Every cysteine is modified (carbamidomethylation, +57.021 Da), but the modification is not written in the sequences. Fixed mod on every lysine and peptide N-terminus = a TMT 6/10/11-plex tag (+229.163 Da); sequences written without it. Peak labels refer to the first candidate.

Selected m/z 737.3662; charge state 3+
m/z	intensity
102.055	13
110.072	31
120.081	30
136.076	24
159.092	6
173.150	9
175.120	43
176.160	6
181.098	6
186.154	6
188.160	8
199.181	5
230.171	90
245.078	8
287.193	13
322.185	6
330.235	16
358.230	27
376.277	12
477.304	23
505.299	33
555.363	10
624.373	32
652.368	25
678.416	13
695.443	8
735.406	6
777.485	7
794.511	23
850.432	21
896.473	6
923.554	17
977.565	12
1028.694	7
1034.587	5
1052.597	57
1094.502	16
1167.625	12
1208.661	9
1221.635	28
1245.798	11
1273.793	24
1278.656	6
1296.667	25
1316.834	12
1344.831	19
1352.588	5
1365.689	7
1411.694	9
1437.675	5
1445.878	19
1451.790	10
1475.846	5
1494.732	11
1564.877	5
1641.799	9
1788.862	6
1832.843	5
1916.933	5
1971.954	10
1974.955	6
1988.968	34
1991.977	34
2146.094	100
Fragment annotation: y1 +R at 175.12 | y3 +YK at 695.44 | y4 +V at 794.51 | y5 +E at 923.55 | y6 +E at 1052.60 | y7 +D at 1167.63 | y8 +E at 1296.67 | y9 +D at 1411.69 | b1 +G at 287.19 | b2 +A at 358.23 | b3 +F at 505.30 | b4 +F at 652.37 | y3-NH3 at 678.42 | y4-NH3 at 777.49 | y6-H2O at 1034.59 | y8-H2O at 1278.66 | y10-CH4SO at 1494.73 | y11-CH4SO at 1641.80 | y12-CH4SO at 1788.86 | b5-CH4SO at 735.41 | b6-CH4SO at 850.43 | b8-CH4SO at 1094.50 | b10-CH4SO at 1352.59 | a2 at 330.24 | a3 at 477.30 | a4 at 624.37 | immonium E at 102.06 | immonium F at 120.08 | immonium Y at 136.08 | tag ion at 230.17
Match: GAFFM(ox)DEDEEVYKR, probability 99%
Chemical formula: C93[13C]8H150N20[15N]2O31S | Theoretical neutral mass: 2209.0767 Da | Mass error: +0.0 ppm | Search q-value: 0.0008 | From protein: Microfibrillar-associated protein 1 (MFAP1, P55081) | Protein positions: 345-358 | Organism: Homo sapiens | Measured neutral mass: 2209.077 Da | Order not shown by the fragments: Y12-K13

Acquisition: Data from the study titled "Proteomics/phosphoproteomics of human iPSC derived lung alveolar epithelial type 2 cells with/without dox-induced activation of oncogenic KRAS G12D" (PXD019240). The sample was sourced from Homo sapiens. Sample details: strain: iPSC line with NKX2-1 GFP and SFTPC tdTomato reporters; material: iPSC-derived alveolar epithelial type 2 cells; genotype: doxycycline-inducible KRAS G12D in AAVS1; extract: whole proteome; tmt mix: doxycycline vs vehicle. enzyme=trypsin. The mass spectrometer was Q Exactive HF-X. Charge deconvolution was applied to those fragments whose charge was readable.